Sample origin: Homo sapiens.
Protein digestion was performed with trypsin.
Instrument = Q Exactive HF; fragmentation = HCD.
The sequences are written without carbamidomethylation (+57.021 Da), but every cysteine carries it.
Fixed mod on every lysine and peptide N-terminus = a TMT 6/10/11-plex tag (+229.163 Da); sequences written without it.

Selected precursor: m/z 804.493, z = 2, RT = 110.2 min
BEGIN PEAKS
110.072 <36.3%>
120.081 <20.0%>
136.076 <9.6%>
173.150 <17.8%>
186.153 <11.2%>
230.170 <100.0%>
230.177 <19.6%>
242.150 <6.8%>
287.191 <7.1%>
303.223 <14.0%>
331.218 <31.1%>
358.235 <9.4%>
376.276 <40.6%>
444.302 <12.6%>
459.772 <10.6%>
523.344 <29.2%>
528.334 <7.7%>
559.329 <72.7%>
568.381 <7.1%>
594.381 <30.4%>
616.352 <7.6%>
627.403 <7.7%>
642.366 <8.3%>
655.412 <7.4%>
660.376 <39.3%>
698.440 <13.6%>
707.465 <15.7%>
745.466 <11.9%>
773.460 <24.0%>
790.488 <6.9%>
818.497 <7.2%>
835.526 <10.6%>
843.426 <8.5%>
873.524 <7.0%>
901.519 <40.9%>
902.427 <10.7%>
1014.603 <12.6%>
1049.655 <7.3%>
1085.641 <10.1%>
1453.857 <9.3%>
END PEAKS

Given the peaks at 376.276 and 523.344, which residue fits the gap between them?
The match is phenylalanine (F): gap 147.068, residue mass 147.068.

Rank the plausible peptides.
1. TLDTIQLAFK | 0.99

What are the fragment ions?
ion	m/z
immonium F	120.081
cleaved tag	230.170
int(IQ)	242.150
a(1)+	303.223
b(1)+	331.218
y(1)+	376.276
b(2)+	444.302
y(2)+	523.344
b(3)+	559.329
y(3)+	594.381
b(4)-H2O+	642.366
b(4)+	660.376
y(4)+	707.465
a(5)+	745.466
b(5)+	773.460
y(5)-NH3+	818.497
y(5)+	835.526
a(6)+	873.524
b(6)+	901.519
b(7)+	1014.603
y(7)+	1049.655
b(8)+	1085.641

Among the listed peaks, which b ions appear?
b1, b2, b3, b4, b5, b6, b7 and b8.

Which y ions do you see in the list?
y1, y2, y3, y4, y5 and y7.

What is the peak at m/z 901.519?
The peak at m/z 901.519 comes from b(6)+, that is, the first 6 residues (TLDTIQ), charge 1+.

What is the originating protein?
Lysophosphatidylcholine acyltransferase 1 (LPCAT1, Q8NF37), residues 417 to 426.